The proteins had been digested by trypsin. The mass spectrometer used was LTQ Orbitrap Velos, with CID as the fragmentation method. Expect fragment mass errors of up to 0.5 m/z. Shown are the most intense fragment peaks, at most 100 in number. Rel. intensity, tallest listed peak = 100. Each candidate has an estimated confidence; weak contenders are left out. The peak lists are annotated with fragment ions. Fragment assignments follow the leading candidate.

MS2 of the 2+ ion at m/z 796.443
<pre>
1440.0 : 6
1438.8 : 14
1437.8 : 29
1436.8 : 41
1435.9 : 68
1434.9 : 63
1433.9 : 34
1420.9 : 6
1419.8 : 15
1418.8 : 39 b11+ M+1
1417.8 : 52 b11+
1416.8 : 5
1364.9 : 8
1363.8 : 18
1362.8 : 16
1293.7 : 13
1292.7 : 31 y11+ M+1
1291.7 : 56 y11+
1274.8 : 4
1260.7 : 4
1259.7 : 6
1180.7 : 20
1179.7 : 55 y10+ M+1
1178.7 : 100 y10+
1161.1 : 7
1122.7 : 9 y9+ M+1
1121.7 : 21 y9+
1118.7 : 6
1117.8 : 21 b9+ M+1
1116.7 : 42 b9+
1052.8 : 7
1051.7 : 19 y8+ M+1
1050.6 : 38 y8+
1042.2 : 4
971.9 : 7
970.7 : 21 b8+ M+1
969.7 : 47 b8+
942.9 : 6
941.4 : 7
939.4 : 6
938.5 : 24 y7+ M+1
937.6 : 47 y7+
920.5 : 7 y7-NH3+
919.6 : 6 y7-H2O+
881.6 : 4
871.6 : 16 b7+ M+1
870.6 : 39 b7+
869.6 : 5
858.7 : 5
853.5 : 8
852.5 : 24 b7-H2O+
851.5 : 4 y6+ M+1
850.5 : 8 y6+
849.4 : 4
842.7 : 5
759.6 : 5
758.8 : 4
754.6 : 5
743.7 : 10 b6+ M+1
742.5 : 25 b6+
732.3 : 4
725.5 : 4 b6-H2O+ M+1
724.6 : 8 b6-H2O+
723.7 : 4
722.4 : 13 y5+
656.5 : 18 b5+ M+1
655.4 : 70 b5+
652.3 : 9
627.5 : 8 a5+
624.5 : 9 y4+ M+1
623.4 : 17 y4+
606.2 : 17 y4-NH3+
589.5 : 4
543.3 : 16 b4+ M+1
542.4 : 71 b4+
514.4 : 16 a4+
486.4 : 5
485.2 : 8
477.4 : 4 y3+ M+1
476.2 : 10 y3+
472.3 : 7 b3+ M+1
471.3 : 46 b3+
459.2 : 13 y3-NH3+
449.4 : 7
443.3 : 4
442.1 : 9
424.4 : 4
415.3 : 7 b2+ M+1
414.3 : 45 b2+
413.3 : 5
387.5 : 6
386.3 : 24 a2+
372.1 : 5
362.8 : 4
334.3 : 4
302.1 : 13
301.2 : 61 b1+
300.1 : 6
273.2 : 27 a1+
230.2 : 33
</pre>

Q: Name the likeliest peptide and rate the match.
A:
* (+229.16)-AIGALSQVFWDR 0.99

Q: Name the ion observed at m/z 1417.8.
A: You are looking at b11+ at m/z 1417.8, which corresponds to the first 11 residues (AIGALSQVFWD), charge 1+.

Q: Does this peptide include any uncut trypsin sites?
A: Missed sites: 0.